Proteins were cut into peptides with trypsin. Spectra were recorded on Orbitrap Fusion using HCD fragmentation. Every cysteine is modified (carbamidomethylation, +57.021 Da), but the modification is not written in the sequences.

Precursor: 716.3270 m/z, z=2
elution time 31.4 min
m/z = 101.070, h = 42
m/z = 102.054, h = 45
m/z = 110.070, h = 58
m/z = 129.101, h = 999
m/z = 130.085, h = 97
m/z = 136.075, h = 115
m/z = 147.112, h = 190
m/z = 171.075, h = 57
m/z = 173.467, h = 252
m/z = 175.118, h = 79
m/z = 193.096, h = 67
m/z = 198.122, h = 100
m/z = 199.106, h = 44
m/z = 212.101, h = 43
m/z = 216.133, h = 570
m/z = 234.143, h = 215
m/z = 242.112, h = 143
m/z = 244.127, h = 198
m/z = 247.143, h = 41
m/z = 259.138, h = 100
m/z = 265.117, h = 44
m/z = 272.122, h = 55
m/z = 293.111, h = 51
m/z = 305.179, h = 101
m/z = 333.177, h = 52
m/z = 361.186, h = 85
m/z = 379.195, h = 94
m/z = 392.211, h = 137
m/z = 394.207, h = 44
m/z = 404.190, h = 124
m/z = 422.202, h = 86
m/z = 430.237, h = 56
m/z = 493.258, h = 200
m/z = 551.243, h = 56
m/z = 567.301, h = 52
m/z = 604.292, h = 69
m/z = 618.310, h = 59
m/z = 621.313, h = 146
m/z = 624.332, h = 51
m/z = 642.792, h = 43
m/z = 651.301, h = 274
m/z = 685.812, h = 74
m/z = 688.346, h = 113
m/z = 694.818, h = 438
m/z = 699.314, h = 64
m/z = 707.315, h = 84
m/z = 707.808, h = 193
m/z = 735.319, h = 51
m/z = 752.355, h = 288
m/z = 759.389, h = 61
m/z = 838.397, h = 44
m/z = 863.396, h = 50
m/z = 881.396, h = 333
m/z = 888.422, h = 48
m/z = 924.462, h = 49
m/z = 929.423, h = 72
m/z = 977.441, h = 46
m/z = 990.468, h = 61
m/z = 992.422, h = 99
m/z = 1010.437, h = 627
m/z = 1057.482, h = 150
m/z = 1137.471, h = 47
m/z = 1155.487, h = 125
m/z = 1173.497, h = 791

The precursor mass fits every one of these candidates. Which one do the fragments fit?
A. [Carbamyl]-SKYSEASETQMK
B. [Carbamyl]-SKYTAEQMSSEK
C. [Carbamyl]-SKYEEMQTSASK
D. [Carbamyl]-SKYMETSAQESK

C, sequence [Carbamyl]-SKYEEMQTSASK. How many b and y ions does each candidate match? 6 for A, 6 for B, 14 for C and 7 for D.

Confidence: probable, 90%
Ions assigned: 147.112 [y1]; 234.143 [y2]; 305.179 [y3]; 392.211 [y4]; 493.258 [y5]; 621.313 [y6]; 752.355 [y7]; 881.396 [y8]; 1010.437 [y9]; 1173.497 [y10]; 651.301 [y11++]; 259.138 [b2]; 422.202 [b3]; 551.243 [b4]; 129.101 [y1-H2O]; 130.085 [y1-NH3]; 216.133 [y2-H2O]; 604.292 [y6-NH3]; 992.422 [y9-H2O]; 1155.487 [y10-H2O]; 642.792 [y11-NH3++]; 242.112 [b2-NH3]; 404.190 [b3-H2O]; 394.207 [a3]; 707.315 [prec-H2O++]; 707.808 [prec-NH3++]; 265.117 [internal-YE-CO]; 293.111 [internal-YE]; 101.070 [immonium Q]; 102.054 [immonium E]; 136.075 [immonium Y]